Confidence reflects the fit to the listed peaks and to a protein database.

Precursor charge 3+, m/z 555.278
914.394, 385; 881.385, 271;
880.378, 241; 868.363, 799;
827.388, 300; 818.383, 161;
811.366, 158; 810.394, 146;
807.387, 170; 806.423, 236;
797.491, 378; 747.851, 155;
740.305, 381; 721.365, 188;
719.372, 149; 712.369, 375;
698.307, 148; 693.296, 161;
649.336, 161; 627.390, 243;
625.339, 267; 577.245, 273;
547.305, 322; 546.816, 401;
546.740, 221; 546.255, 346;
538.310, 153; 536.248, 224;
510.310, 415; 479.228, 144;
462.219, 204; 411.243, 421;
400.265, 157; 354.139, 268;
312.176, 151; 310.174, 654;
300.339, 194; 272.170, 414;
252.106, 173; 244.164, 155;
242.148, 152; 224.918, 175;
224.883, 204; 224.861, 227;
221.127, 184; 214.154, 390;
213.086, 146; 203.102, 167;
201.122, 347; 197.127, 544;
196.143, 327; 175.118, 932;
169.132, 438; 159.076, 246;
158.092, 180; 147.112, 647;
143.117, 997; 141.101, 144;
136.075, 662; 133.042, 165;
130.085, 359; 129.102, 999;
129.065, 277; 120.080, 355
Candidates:
1. IGGH[Carbamidomethyl]GGLSTDSDVVHR - 0.35
2. [Carbamidomethyl]-IGGHGGLSTDSDVVHR - 0.35
Positional isomers that this scan does not fully resolve.
Fragment assignments, assuming the first:
143.117 → a2+
158.092 → y1-NH3+
175.118 → y1+
312.176 → y2+
411.243 → y3+
479.228 → b5+
510.310 → y4+
536.248 → b6+
625.339 → y5+
649.336 → b7+
712.369 → y6+
827.388 → y7+

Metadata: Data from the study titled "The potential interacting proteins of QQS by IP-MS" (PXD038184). Species of origin: Arabidopsis thaliana. Sample conditions: material: anthers; time: flower stage 12-15; extract: immunoprecipitate. The peptides result from digestion with trypsin. Fragmentation: HCD; instrument: LTQ.